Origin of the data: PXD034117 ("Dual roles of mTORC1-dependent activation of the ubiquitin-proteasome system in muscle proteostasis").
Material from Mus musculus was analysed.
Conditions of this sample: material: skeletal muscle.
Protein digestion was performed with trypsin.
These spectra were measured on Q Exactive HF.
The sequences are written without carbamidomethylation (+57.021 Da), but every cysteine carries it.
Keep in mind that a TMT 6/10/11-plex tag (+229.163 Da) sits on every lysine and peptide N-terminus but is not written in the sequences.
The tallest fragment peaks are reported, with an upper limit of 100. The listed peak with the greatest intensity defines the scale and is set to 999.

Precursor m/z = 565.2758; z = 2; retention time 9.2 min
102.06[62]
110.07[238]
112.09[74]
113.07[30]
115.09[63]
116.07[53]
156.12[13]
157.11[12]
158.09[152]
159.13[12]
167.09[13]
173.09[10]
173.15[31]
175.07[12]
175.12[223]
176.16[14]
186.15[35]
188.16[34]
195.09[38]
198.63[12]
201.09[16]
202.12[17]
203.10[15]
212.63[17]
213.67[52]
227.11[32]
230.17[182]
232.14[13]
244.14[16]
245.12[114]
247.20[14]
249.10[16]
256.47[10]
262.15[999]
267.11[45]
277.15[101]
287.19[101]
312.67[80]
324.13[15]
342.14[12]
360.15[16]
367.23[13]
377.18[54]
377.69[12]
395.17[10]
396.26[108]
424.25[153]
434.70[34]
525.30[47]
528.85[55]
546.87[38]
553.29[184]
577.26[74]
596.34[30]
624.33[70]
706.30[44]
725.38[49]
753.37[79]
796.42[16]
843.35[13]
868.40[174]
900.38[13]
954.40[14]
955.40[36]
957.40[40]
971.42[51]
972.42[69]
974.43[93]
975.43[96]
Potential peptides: {"GHEAEDSR": "99%"}
Theoretical neutral mass: 1128.5363 Da
Precursor mass error: +0.7 ppm
Intensity explained: 74%
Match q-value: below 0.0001
Measured neutral mass: 1128.537 Da
Interpreted peaks:
102.06  immonium E
110.07  immonium H
112.09  immonium R-NH3
157.11  y1-H2O
158.09  y1-NH3
173.09  int. EA-CO
175.12  y1
201.09  int. EA
230.17  cleaved tag
244.14  y2-H2O
245.12  y2-NH3
249.10  int. HE-H2O
262.15  y2
267.11  int. HE
287.19  b1
312.67  b4++
360.15  y3-NH3
377.18  y3
396.26  a2
424.25  b2
434.70  b6++
525.30  a3
553.29  b3
577.26  y5
596.34  a4
624.33  b4
706.30  y6
725.38  a5
753.37  b5
843.35  y7
868.40  b6